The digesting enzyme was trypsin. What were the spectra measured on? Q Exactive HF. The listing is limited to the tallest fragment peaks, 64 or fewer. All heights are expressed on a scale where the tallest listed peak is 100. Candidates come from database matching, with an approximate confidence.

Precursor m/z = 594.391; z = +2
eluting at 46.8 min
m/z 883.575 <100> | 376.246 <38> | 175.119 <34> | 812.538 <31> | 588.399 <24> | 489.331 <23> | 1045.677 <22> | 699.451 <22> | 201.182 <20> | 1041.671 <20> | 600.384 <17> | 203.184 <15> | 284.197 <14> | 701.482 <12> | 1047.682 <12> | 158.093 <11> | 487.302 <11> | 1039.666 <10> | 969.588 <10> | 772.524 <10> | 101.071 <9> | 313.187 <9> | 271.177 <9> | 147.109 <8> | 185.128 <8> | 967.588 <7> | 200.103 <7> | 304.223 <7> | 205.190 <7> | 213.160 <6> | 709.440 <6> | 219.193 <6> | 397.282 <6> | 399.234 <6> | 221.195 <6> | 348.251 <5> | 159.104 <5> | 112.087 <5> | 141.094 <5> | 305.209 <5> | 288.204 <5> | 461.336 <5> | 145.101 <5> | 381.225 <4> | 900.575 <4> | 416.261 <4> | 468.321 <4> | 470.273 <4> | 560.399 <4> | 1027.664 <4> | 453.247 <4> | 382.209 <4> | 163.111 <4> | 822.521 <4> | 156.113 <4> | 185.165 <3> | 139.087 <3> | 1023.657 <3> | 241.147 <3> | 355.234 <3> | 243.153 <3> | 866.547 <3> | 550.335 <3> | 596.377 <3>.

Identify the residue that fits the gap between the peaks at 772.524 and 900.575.
The match is glutamine (Q): gap 128.051, residue mass 128.059.

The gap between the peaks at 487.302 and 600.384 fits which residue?
With a residue mass of 113.084, leucine or isoleucine (L/I) matches the gap of 113.082.

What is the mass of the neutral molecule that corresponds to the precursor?
1186.767 Da, i.e. (m/z − 1.00728) × 2.

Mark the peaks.
175.12 -> y1, 288.20 -> y2, 416.26 -> y3, 487.30 -> y4, 600.38 -> y5, 699.45 -> y6, 812.54 -> y7, 376.25 -> b1, 489.33 -> b2, 588.40 -> b3, 701.48 -> b4, 772.52 -> b5, 900.58 -> b6, 158.09 -> y1-NH3, 271.18 -> y2-NH3, 399.23 -> y3-NH3, 470.27 -> y4-NH3, 348.25 -> a1, 461.34 -> a2, 560.40 -> a3, 185.13 -> int. LA, 185.17 -> int. LV-CO, 200.10 -> int. AQ, 213.16 -> int. LV, 284.20 -> int. VLA, 313.19 -> int. LAQ, 397.28 -> int. LVLA, 101.07 -> imm(Q), 112.09 -> imm(R-NH3)

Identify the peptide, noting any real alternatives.
[iTRAQ8plex]-ALVLAQIR - 0.99

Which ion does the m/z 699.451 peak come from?
Peak m/z 699.451 -> y6: the last 6 residues (VLAQIR), charge 1+.

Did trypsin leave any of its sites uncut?
Missed sites: 0.

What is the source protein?
Elongator complex protein 1 (ELP1, A0A452G121), residues 723 to 730 (other genes whose proteins hold it: 1).